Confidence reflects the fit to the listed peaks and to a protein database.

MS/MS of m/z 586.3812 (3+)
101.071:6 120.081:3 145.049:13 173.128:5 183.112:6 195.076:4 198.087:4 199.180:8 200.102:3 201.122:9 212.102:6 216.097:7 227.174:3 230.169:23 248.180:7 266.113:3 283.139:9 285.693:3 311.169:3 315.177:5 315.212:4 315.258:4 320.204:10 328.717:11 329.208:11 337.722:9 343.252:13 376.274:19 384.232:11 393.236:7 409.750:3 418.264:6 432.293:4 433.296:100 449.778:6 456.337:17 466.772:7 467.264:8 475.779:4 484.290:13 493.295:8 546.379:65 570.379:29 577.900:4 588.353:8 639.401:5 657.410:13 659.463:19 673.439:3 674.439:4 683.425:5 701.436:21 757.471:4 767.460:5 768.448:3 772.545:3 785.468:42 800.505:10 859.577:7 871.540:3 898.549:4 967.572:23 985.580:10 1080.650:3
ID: [TMT6plex]-LINSQISLLIGK[TMT6plex], very strong, 99%
Elemental formula: C75[13C]8H147N17[15N]2O21; Order not shown by the fragments: none
Labelled peaks: 433.30 y2, 546.38 y3, 785.47 b5, 570.38 b3, 230.17 tag ion, 967.57 b7-H2O, 659.46 y4, 376.27 y1, 456.34 b2, 343.25 b1, 657.41 b4, 985.58 b7, 201.12 IS internal, 199.18 LL-CO internal, 859.58 y6, 216.10 SQ internal, 183.11 IS-H2O internal, 101.07 immonium Q, 173.13 IS-CO internal, 639.40 b4-H2O, 767.46 b5-H2O, 757.47 a5, 198.09 SQ-H2O internal, 898.55 b6, 315.26 a1, 227.17 LL internal, 772.55 y5, 768.45 b5-NH3, 1080.65 b8-H2O

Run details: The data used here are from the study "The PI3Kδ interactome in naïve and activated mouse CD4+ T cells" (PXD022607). Sample organism: Mus musculus. Sample conditions: material: CD4+ T cell blasts; extract: streptavidin affinity purification; mixed: p110δ-AviTag vs control pull-down, unstimulated vs TCR-stimulated. The protease here was trypsin. Note that the data were acquired on Q Exactive Plus with HCD fragmentation.